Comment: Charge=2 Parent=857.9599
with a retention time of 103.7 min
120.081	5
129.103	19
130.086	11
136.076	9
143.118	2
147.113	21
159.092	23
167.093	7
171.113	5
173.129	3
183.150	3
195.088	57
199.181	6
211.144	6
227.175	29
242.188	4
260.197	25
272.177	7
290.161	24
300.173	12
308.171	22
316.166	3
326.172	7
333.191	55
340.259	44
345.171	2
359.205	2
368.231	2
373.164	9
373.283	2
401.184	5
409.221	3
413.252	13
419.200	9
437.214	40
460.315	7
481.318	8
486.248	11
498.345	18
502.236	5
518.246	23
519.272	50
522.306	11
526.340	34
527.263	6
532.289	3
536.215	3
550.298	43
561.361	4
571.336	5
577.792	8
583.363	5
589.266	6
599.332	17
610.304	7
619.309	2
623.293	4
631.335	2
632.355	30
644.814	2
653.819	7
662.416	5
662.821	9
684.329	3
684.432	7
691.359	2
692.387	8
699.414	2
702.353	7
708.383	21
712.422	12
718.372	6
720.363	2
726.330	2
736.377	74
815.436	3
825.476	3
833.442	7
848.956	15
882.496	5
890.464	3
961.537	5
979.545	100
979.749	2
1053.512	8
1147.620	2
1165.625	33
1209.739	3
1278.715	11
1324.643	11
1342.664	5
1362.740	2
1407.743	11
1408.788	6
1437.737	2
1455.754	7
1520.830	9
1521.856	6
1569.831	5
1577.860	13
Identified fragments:
- y1 +K, 147.113
- y2 +L, 260.197
- y3 +I, 373.283
- y4 +S, 460.315
- y5 +T, 561.361
- y6 +T, 662.416
- y7 +Y, 825.476
- y8 +G, 882.496
- y9 +P, 979.545
- y10 +W, 1165.625
- y11 +L, 1278.715
- y12 +E, 1407.743
- y13 +L, 1520.830
- y14 +G, 1577.860
- b2 +HG, 195.088
- b3 +L, 308.171
- b4 +E, 437.214
- b5 +L, 550.298
- b6 +W, 736.377
- b7 +P, 833.442
- b8 +G, 890.464
- b9 +Y, 1053.512
- b9^2, 527.263
- b10^2 +T, 577.792
- b12 +TS, 1342.664
- b13 +I, 1455.754
- y1-H2O, 129.103
- y1-NH3, 130.086
- y2-H2O, 242.188
- y9-H2O, 961.537
- y10-H2O, 1147.620
- y11-NH3^2, 631.335
- b3-H2O, 290.161
- b4-H2O, 419.200
- b5-H2O, 532.289
- b6-H2O, 718.372
- b7-H2O, 815.436
- b9-H2O^2, 518.246
- b11-H2O^2, 619.309
- b12-H2O, 1324.643
- b12-H2O^2, 662.821
- b13-H2O, 1437.737
- a2, 167.093
- a4, 409.221
- a5, 522.306
- a6, 708.383
- prec-H2O^2, 848.956
- int(GL-CO), 143.118
- int(GL), 171.113
- int(IL-CO), 199.181
- int(IL), 227.175
- int(LW-CO), 272.177
- int(LW), 300.173
- imm. Y, 136.076
- imm. W, 159.092
Proposed peptide: HGLELWPGYTTSILK (prob. 0.99)
Mods: none
Chemical formula: C81H123N19O22
Precursor error: -2.2 ppm
Share of listed intensity explained: 65%
Bond coverage: 14 of 14
Measured neutral mass: 1713.905 Da
Order taken from the database: none

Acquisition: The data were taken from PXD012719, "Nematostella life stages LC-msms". Taxon: Nematostella vectensis. Digestion was done with trypsin. The fragmentation method was HCD, and the measurements were made on Q Exactive.